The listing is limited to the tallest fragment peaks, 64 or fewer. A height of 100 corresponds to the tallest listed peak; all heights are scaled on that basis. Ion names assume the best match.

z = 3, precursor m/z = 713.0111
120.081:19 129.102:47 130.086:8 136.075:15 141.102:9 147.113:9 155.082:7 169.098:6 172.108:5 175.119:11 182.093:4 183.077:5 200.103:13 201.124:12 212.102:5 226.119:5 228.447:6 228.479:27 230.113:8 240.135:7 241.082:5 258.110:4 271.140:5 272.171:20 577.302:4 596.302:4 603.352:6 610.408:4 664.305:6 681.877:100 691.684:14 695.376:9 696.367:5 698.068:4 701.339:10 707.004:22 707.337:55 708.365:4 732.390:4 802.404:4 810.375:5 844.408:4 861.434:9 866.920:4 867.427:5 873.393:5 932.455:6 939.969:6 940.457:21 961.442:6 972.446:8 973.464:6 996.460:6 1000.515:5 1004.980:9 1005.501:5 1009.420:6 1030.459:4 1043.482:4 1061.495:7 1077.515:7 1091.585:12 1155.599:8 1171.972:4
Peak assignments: 120.081 Imm-F, 129.102 y1-H2O, 130.086 y1-NH3, 147.113 y1, 201.124 y2-NH3, 230.113 a2, 241.082 b2-NH3, 258.110 b2, 603.352 y5, 707.004 precursor-H2O^3, 707.337 precursor-NH3^3, 732.390 y6, 802.404 y14^2, 844.408 y7-NH3, 861.434 y7, 866.920 y15^2, 867.427 y15^2 iso1, 940.457 y16^2, 972.446 b8-NH3, 973.464 y8-NH3, 996.460 y17-NH3^2, 1004.980 y17^2, 1043.482 b9-NH3, 1077.515 y9
Best hit: QEFEDRLAASEEETRQAK
Conf.: 0.99
Precursor error: +1.5 ppm | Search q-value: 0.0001 | Source protein: Centrosomal protein of 131 kDa (CEP131, Q9UPN4) | Location: 1002-1019 | Protein's organism: Homo sapiens | Measured neutral mass: 2136.011 Da

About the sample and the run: organism=Homo sapiens. Recorded for this sample: strain: HEK-293T; material: nuclear extract; extract: mNeonGreen-Trap immunoprecipitation. The protease here was trypsin. The measurements used Orbitrap Exploris 480 as the mass spectrometer and HCD for fragmentation.